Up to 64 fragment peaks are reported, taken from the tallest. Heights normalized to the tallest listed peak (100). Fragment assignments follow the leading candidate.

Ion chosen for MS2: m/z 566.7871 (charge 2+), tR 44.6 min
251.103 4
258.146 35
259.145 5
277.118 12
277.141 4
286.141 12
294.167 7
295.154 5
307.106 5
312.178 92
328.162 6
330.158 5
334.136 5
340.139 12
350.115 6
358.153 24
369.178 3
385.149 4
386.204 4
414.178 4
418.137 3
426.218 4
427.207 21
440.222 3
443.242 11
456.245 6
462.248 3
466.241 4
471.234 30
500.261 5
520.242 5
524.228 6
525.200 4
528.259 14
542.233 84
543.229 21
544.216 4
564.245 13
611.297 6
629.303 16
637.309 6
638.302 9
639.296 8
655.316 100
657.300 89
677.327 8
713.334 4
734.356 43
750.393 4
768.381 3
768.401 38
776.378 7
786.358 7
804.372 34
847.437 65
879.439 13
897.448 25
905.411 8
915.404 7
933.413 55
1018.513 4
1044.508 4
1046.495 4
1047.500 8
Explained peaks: y4 at 564.245, y5 at 677.327, y6 at 734.356, y7 at 847.437, b2 at 286.141, b4 at 456.245, y3-18 at 386.204, a2 at 258.146
Top hit: (+57.02)-DLLGLC(+57.02)EQK
Posterior probability: 0.55
Other contenders: D(+57.02)LLGLC(+57.02)EQK, 0.10; anything else, 0.35
These differ only in where the modification sits.
Precursor neutral mass: 1131.560 Da

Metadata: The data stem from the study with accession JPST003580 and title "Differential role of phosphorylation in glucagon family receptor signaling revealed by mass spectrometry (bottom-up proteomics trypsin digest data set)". Sample from Homo sapiens. The sample: strain: FreeStyle 293-F; material: cells; treatment: vehicle (DMSO); time: 10 min. Protease used: trypsin.